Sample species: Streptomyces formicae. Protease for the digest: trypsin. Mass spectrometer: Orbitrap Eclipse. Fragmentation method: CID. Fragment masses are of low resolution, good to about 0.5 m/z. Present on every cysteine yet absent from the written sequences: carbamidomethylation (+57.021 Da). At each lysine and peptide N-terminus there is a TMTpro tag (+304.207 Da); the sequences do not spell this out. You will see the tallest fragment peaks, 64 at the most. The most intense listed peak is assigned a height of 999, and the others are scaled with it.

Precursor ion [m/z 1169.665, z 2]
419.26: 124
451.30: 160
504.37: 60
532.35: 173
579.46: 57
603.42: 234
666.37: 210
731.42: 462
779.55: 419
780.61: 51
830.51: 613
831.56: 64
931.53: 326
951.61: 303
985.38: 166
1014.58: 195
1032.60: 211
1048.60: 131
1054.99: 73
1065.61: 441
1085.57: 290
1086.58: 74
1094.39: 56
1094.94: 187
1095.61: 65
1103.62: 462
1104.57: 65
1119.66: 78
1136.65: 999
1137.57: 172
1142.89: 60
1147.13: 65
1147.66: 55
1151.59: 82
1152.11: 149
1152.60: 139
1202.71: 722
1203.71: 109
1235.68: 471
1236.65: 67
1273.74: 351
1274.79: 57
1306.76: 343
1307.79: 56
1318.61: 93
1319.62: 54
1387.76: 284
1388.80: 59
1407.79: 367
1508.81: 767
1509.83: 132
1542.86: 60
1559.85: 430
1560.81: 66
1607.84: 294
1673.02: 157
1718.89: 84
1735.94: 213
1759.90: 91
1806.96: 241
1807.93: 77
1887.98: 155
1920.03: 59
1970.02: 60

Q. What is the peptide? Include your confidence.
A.
1. NIAQVTTAVANGDLSQK - 99%

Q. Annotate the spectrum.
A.
1136.65	y_8+
1508.81	y_12+
1202.71	b_9+
830.51	b_5+
1235.68	y_9+
1103.62	b_8+
731.42	b_4+
1065.61	y_7+
1559.85	b_13+
779.55	y_4+
1407.79	y_11+
1273.74	b_10+
1306.76	y_10+
931.53	b_6+
951.61	y_6+
1607.84	y_13+
1085.57	b_8-H2O+
1387.76	b_11+
1806.96	y_15+
603.42	b_3+
1735.94	y_14+
1032.60	b_7+
666.37	y_3+
1014.58	b_7-H2O+
532.35	b_2+
1137.57	y_8+ iso1
451.30	y_1+
1673.02	b_14+
1887.98	b_16+
1509.83	y_12+ iso1
1048.60	y_7-NH3+
419.26	b_1+
1203.71	b_9+ iso1
1759.90	b_15+
1718.89	y_14-NH3+
1119.66	y_8-NH3+
1807.93	y_15+ iso1
1236.65	y_9+ iso1
1560.81	b_13+ iso1
1104.57	b_8+ iso1
831.56	b_5+ iso1
504.37	a_2+
1542.86	b_13-NH3+
1920.03	y_16+
1388.80	b_11+ iso1
579.46	y_2+
1274.79	b_10+ iso1
1307.79	y_10+ iso1
780.61	y_4+ iso1

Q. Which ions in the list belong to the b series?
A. b1, b2, b3, b4, b5, b6, b7, b8, b9, b10, b11, b13, b14, b15 and b16.